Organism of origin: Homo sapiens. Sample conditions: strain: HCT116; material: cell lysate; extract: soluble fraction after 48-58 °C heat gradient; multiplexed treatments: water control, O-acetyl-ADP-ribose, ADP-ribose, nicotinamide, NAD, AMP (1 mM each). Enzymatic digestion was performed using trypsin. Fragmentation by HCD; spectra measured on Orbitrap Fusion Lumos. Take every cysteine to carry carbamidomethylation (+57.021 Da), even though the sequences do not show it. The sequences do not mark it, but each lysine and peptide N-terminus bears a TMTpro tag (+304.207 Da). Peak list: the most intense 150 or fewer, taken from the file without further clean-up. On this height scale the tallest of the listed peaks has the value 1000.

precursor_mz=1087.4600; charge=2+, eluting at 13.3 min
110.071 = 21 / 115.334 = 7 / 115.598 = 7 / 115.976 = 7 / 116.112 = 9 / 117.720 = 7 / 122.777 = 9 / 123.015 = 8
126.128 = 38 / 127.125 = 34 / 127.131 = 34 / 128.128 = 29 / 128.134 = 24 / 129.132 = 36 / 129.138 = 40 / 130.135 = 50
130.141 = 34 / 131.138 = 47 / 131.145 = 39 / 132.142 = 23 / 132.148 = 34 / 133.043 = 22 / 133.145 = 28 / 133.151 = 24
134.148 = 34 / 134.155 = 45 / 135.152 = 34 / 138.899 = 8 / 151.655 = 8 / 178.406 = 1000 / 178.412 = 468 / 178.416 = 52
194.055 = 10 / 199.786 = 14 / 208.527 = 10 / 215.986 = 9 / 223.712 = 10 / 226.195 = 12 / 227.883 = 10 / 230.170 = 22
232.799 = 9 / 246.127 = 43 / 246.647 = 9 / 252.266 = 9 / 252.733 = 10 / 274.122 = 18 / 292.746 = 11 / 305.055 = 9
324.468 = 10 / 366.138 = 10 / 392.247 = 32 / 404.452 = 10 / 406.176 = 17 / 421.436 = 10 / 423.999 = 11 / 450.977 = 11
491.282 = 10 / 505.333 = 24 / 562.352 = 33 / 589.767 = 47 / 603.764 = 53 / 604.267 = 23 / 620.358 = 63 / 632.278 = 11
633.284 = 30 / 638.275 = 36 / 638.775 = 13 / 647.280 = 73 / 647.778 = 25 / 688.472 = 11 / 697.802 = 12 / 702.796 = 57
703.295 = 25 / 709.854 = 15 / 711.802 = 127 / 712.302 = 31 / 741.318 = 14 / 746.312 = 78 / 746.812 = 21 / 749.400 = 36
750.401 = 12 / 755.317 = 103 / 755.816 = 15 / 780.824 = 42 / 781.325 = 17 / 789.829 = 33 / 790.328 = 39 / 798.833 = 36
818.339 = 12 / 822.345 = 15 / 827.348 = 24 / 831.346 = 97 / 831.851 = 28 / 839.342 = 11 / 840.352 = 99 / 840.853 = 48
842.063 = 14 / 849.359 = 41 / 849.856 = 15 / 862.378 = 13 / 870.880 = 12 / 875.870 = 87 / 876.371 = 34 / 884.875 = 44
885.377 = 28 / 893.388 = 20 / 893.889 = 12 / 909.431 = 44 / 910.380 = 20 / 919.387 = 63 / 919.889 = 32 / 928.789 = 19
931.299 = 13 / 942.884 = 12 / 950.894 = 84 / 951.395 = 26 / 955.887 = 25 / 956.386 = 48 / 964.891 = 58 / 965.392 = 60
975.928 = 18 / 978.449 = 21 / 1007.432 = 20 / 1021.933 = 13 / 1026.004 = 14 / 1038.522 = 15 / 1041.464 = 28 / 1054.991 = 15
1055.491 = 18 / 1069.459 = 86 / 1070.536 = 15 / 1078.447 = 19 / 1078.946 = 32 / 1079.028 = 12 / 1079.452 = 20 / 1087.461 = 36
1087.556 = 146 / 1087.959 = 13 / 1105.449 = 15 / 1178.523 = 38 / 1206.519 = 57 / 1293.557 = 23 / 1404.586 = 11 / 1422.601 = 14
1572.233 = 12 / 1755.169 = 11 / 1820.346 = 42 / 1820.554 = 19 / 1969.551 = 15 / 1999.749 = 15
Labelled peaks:
| m/z | ion |
|---|---|
| 406.176 | y3 |
| 1105.449 | y10 |
| 392.247 | b1 |
| 505.333 | b2 |
| 620.358 | b3 |
| 749.400 | b4 |
| 909.431 | b5 |
| 1069.459 | b6 |
| 1206.519 | b7 |
| 1293.557 | b8 |
| 647.280 | b8^2+ |
| 1422.601 | b9 |
| 711.802 | b9^2+ |
| 755.317 | b10^2+ |
| 798.833 | b11^2+ |
| 849.359 | b12^2+ |
| 884.875 | b13^2+ |
| 964.891 | b14^2+ |
| 638.275 | b8-18^2+ |
| 1404.586 | b9-18 |
| 702.796 | b9-18^2+ |
| 746.312 | b10-18^2+ |
| 789.829 | b11-18^2+ |
| 840.352 | b12-18^2+ |
| 875.870 | b13-18^2+ |
| 955.887 | b14-18^2+ |
| 1041.464 | a6 |
| 1178.523 | a7 |
| 1078.447 | p-18^2+ |
| 1078.946 | p-17^2+ |
| 1087.461 | p^2+ |
| 110.071 | Imm-H |
| 133.043 | Imm-C(cam) |
| 126.128 | reporter |
| 127.125 | reporter |
| 127.131 | reporter |
| 128.128 | reporter |
| 128.134 | reporter |
| 129.132 | reporter |
| 129.138 | reporter |
| 130.135 | reporter |
| 130.141 | reporter |
| 131.138 | reporter |
| 131.145 | reporter |
| 132.142 | reporter |
| 132.148 | reporter |
| 133.145 | reporter |
| 133.151 | reporter |
| 134.148 | reporter |
| 134.155 | reporter |
| 135.152 | reporter |
| 638.775 | b8-18^2+ M+1 |
| 647.778 | b8^2+ M+1 |
| 703.295 | b9-18^2+ M+1 |
| 712.302 | b9^2+ M+1 |
| 746.812 | b10-18^2+ M+1 |
| 750.401 | b4 M+1 |
| 755.816 | b10^2+ M+1 |
| 790.328 | b11-18^2+ M+1 |
| 840.853 | b12-18^2+ M+1 |
| 849.856 | b12^2+ M+1 |
| 876.371 | b13-18^2+ M+1 |
| 885.377 | b13^2+ M+1 |
| 956.386 | b14-18^2+ M+1 |
| 965.392 | b14^2+ M+1 |
| 1079.452 | p-17^2+ M+1 |
| 1087.959 | p^2+ M+1 |
Top hit: SLDECCHSESSTACLN
Est. probability: 0.99
Alternative assignments: -
Mods: only the fixed ones; Formula: C78[13C]7H137N23[15N]2O35S3; Theoretical neutral mass: 2172.9047 Da; Intensity explained: 45%; Source protein: Vitamin D-binding protein (GC, Q3MHN5); Position in protein: 370-385; Cleavage: one end was not made by the enzyme; Order taken from the database: L15-N16